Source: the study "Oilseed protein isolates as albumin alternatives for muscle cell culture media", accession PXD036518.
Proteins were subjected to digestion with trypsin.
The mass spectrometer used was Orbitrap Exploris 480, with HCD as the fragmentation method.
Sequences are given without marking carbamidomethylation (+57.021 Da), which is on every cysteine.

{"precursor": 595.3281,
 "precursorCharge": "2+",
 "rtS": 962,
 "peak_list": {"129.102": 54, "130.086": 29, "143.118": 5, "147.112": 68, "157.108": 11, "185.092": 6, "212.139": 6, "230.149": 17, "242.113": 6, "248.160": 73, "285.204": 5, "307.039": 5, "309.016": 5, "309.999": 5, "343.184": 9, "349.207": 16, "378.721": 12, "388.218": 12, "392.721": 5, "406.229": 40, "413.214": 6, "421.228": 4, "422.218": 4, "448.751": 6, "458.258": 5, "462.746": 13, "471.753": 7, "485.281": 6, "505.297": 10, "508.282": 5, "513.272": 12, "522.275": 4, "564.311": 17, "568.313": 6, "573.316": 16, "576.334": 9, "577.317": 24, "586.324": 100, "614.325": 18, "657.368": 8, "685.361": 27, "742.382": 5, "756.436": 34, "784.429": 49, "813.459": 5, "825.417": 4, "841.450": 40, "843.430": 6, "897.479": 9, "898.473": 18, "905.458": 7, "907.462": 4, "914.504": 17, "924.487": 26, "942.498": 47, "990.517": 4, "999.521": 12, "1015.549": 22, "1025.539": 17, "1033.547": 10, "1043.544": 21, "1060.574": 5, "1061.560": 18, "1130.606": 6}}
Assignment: RKAEEAVGTTK 99%
Calculated monoisotopic mass: 1188.6463 Da | Explained intensity: 78% | Bond coverage: 9 of 10 | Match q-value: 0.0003 | Neutral mass: 1188.642 Da
Ion assignments: 586.32 is precursor-H2O++ | 248.16 is y2+ | 147.11 is y1+ | 129.10 is y1-H2O+ | 784.43 is b7+ | 942.50 is b9+ | 406.23 is y4+ | 841.45 is b8+ | 756.44 is a7+ | 130.09 is y1-NH3+ | 685.36 is b6+ | 924.49 is b9-H2O+ | 1015.55 is a10+ | 1043.54 is b10+ | 614.33 is b5+ | 914.50 is a9+ | 230.15 is y2-H2O+ | 1025.54 is b10-H2O+ | 349.21 is y3+ | 462.75 is b9-H2O++ | 388.22 is y4-H2O+ | 513.27 is b10-H2O++ | 505.30 is y5+ | 1033.55 is y10+ | 576.33 is y6+ | 343.18 is b6++ | 657.37 is a6+ | 905.46 is y9+ | 471.75 is b9++ | 485.28 is b4+ | 813.46 is a8+ | 392.72 is b7++ | 285.20 is b2+ | 522.28 is b10++ | 421.23 is b8++